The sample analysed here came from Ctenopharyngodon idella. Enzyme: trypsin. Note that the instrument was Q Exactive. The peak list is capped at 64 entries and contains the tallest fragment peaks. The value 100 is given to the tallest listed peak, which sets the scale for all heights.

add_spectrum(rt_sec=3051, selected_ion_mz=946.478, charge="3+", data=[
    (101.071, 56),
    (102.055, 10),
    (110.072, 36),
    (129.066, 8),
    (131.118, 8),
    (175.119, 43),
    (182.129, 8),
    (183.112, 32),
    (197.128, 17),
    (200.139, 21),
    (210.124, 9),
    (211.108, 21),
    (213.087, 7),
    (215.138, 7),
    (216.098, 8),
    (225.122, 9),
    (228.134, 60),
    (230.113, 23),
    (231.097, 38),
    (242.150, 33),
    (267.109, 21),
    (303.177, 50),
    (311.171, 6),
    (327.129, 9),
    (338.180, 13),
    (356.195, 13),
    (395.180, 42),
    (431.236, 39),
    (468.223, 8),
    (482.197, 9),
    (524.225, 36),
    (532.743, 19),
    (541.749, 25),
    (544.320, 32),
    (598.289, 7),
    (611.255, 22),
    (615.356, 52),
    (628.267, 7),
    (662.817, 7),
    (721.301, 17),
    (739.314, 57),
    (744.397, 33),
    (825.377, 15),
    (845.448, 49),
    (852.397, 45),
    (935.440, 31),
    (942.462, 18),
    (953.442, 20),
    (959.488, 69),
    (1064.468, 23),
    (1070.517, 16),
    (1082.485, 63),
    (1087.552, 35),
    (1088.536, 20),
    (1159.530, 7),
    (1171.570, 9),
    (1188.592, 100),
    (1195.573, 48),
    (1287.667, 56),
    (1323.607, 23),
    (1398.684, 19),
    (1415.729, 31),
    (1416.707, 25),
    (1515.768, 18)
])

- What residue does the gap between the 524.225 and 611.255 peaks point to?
  The residue mass of serine (S) is 87.032, which matches the gap of 87.030.

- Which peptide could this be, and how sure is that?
  AWHESQITEIQVQVTQNTEALQGAR 99%

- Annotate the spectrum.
    101.07 imm(Q)
  102.06 imm(E)
  110.07 imm(H)
  129.07 GA internal
  175.12 y1
  197.13 IT-H2O internal
  200.14 QV-CO internal
  213.09 TE-H2O internal
  215.14 IT internal
  216.10 SQ internal
  228.13 QV internal
  230.11 TQ internal
  231.10 TE internal
  242.15 QI internal
  267.11 HE internal
  303.18 y3
  395.18 b3
  431.24 y4
  468.22 b8-H2O++
  482.20 HESQ internal
  524.23 b4
  532.74 b9-H2O++
  541.75 b9++
  544.32 y5
  598.29 b10++
  611.26 b5
  615.36 y6
  721.30 b6-H2O
  739.31 b6
  744.40 y7
  845.45 y8
  852.40 b7
  935.44 b8-H2O
  942.46 y9-NH3
  953.44 b8
  959.49 y9
  1064.47 b9-H2O
  1070.52 y10-NH3
  1082.49 b9
  1087.55 y10
  1171.57 y11-NH3
  1188.59 y11
  1195.57 b10
  1287.67 y12
  1398.68 y13-NH3
  1415.73 y13

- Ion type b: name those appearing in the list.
  b3, b4, b5, b6, b7, b8, b9 and b10.

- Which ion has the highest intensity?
  At m/z 1188.592 the ion is y11, which denotes the last 11 residues (TQNTEALQGAR), charge 1+.

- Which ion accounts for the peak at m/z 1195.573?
  m/z 1195.573 represents b10, namely the first 10 residues (AWHESQITEI), charge 1+.